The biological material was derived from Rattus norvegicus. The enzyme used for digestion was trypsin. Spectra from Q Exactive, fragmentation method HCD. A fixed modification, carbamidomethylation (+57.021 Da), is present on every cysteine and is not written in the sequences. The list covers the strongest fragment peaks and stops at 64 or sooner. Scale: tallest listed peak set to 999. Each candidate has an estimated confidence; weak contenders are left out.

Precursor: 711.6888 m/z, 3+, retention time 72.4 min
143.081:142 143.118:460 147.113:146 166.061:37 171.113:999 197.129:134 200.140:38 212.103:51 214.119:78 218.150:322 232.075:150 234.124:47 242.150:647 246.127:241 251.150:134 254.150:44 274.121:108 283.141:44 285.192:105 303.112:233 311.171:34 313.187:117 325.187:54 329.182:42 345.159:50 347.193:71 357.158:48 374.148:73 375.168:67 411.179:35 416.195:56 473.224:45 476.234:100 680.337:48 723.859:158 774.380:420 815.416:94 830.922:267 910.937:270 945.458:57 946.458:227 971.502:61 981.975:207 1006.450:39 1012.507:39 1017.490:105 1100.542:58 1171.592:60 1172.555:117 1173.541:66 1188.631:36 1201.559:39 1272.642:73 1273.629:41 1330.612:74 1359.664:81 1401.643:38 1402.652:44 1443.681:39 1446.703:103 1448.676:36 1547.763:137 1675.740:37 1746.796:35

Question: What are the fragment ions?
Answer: 147.113 -> y1; 218.150 -> y2; 347.193 -> y3; 476.234 -> y4; 815.416 -> y7; 1171.592 -> y10; 1272.642 -> y11; 1359.664 -> y12; 680.337 -> y12 2+; 1446.703 -> y13; 723.859 -> y13 2+; 1547.763 -> y14; 830.922 -> y15 2+; 910.937 -> y16 2+; 946.458 -> y17 2+; 981.975 -> y18 2+; 1017.490 -> y19 2+; 171.113 -> b2; 242.150 -> b3; 313.187 -> b4; 774.380 -> b8; 200.140 -> y2-H2O; 329.182 -> y3-H2O; 143.118 -> a2; 285.192 -> a4; 143.081 -> int(AA); 214.119 -> int(AAA); 232.075 -> int(AC); 246.127 -> int(CL-CO); 274.121 -> int(CL); 303.112 -> int(AAC); 345.159 -> int(ACL); 357.158 -> int(CLT-H2O); 374.148 -> int(AAAC); 375.168 -> int(CLT); 416.195 -> int(AACL)

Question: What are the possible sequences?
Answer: VAAACLTSSTAERPLEEEAK
Match confidence: 99%

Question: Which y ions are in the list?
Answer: y1, y2, y3, y4, y7, y10, y11, y12, y13, y14, y15, y16, y17, y18 and y19.

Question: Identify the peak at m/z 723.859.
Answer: The ion at m/z 723.859 is y13 2+, corresponding to the last 13 residues (SSTAERPLEEEAK), charge 2+.

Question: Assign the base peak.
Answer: m/z 171.113 is due to b2, that is, the first 2 residues (VA), charge 1+.